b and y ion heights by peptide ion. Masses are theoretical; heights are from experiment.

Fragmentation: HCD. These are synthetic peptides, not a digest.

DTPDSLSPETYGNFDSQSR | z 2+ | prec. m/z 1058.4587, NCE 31
175.1190 = 4 y(1)
217.0819 = 4 b(2)
262.1510 = 5 y(2)
314.1347 = 4 b(3)
390.2096 = 3 y(3)
429.1616 = 2 b(4)
477.2416 = 33 y(4)
516.1936 = 6 b(5)
592.2686 = 6 y(5)
629.2777 = 5 b(6)
652.2811 = 1 y(11)++
700.8075 = 9 y(12)++
716.3098 = 7 b(7)
739.3369 = 6 y(6)
744.3235 = 3 y(13)++
813.3625 = 1 b(8)
853.3799 = 5 y(7)
910.4013 = 30 y(8)
942.4051 = 2 b(9)
950.4214 = 6 y(17)++
1043.4528 = 1 b(10)
1073.4647 = 18 y(9)
1174.5123 = 16 y(10)
1303.5549 = 6 y(11)
1400.6077 = 100 y(12)
1487.6398 = 48 y(13)
1600.7238 = 6 y(14)
1687.7559 = 3 y(15)
1802.7827 = 2 y(16)
1899.8356 = 1 y(17)

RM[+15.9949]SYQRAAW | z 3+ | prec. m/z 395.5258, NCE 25
205.0972 = 42 y(1)
276.1343 = 5 y(2)
304.1438 = 9 b(2)
391.1758 = 33 b(3)
419.7031 = 21 b(6)++
441.2169 = 12 y(7)++
455.2216 = 20 b(7)++
490.7402 = 100 b(8)++
503.2725 = 15 y(4)
554.2391 = 8 b(4)
631.3311 = 38 y(5)

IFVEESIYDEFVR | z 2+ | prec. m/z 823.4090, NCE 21
175.1190 = 14 y(1)
261.1598 = 70 b(2)
274.1874 = 11 y(2)
360.2282 = 25 b(3)
421.2558 = 10 y(3)
489.2708 = 23 b(4)
550.2984 = 11 y(4)
618.3134 = 23 b(5)
665.3253 = 30 y(5)
693.3328 = 25 y(11)++
705.3454 = 14 b(6)
766.8670 = 10 y(12)++
818.4294 = 9 b(7)
828.3887 = 100 y(6)
941.4727 = 28 y(7)
981.4928 = 5 b(8)
1028.5048 = 58 y(8)
1096.5198 = 3 b(9)
1157.5474 = 39 y(9)
1225.5623 = 4 b(10)
1286.5900 = 58 y(10)
1385.6583 = 50 y(11)
1532.7268 = 3 y(12)

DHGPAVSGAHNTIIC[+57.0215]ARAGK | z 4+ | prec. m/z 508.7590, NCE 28
147.1128 = 16 y(1)
253.0931 = 100 b(2)
310.1146 = 25 b(3)
331.6738 = 6 y(6)++
388.2158 = 13 y(7)++
414.2242 = 17 y(11)+++
465.2148 = 10 b(10)++
478.2045 = 15 b(5)
485.9210 = 18 y(14)+++
495.2817 = 11 y(9)++
518.9438 = 7 y(15)+++
522.2363 = 14 b(11)++
552.3032 = 21 y(10)++
572.7601 = 43 b(12)++
574.9738 = 48 y(17)+++
577.2729 = 10 b(6)
593.9810 = 77 y(18)+++
620.8326 = 34 y(11)++
629.3022 = 32 b(13)++
629.3077 = 32 b(19)+++
662.3403 = 48 y(6)
684.8619 = 18 y(13)++
685.8442 = 19 b(14)++
728.3779 = 66 y(14)++
775.4243 = 26 y(7)
777.9121 = 19 y(15)++
792.3635 = 14 b(9)
813.4307 = 21 y(16)++

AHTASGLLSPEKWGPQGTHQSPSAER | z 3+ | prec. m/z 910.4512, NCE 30
175.1190 = 14 y(1)
209.1033 = 100 b(2)
310.1510 = 32 b(3)
381.1881 = 15 b(4)
468.2201 = 10 b(5)
525.2416 = 5 b(6)
559.2834 = 16 y(5)
638.3256 = 22 b(7)
646.3155 = 15 y(6)
647.8104 = 11 y(12)++
676.3211 = 12 y(13)++
751.4097 = 17 b(8)
769.3608 = 17 y(14)++
774.3741 = 16 y(7)
833.4083 = 12 y(15)++
838.4418 = 12 b(9)
946.4559 = 49 y(17)++
989.9719 = 44 y(18)++
1012.4807 = 4 y(9)
1046.5139 = 24 y(19)++
1069.5021 = 14 y(10)
1103.0560 = 5 y(20)++
1131.5668 = 22 y(21)++
1175.0828 = 31 y(22)++
1210.6013 = 39 y(23)++
1261.1251 = 58 y(24)++
1294.6134 = 12 y(12)
1351.6349 = 27 y(13)

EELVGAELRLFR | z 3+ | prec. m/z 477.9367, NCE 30
175.1190 = 4 y(1)
259.0925 = 6 b(2)
296.1899 = 1 y(4)++
322.1874 = 1 y(2)
352.7319 = 8 y(5)++
372.1765 = 1 b(3)
417.2532 = 2 y(6)++
435.2714 = 1 y(3)
452.7718 = 4 y(7)++
481.2825 = 100 y(8)++
530.8167 = 45 y(9)++
587.3588 = 29 y(10)++
651.8801 = 3 y(11)++
961.5578 = 1 y(8)